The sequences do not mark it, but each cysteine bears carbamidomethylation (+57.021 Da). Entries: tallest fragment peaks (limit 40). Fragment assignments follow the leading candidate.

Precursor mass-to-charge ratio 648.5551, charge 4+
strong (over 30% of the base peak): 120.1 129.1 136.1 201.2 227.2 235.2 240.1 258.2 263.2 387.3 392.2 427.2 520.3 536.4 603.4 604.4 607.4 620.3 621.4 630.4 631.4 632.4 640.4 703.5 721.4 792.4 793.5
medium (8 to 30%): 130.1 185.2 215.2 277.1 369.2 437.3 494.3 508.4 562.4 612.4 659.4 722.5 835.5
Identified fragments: 721.4 = y7+ | 792.4 = y8+ | 612.4 = y12++ | 437.3 = b3+ | 536.4 = b4+ | 607.4 = b5+ | 835.5 = b7+ | 129.1 = y1-H2O+ | 508.4 = a4+ | 120.1 = imm(F) | 136.1 = imm(Y) | 722.5 = y7+ isotope | 793.5 = y8+ isotope
Plausible peptides:
* LCYVALDFEQEMQTAAASSSLEK (90%)
Mods: only the fixed ones | Mass error: -0.7 ppm | Bonds covered: 7 of 22 | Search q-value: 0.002 | Protein match: Actin (A0A913Y8A7) | Protein's organism: Exaiptasia diaphana

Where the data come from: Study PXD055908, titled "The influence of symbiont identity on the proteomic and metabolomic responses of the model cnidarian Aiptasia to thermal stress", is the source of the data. Sample organism: Exaiptasia diaphana. Host fraction separated from symbionts by centrifugation, freeze-dried; proteins from metabolite-extraction pellet by filter-aided prep (SDC, reduction, alkylation, trypsin), C18 desalting; nanoLC C18 gradient, Orbitrap Fusion Lumos DDA top-20 HCD, ion-trap MS2. Sample details: material: host tissue fraction (symbionts removed). Digestion: trypsin. MS/MS on Orbitrap Fusion Lumos, fragmentation by HCD. Expect fragment mass errors of up to 0.5 m/z.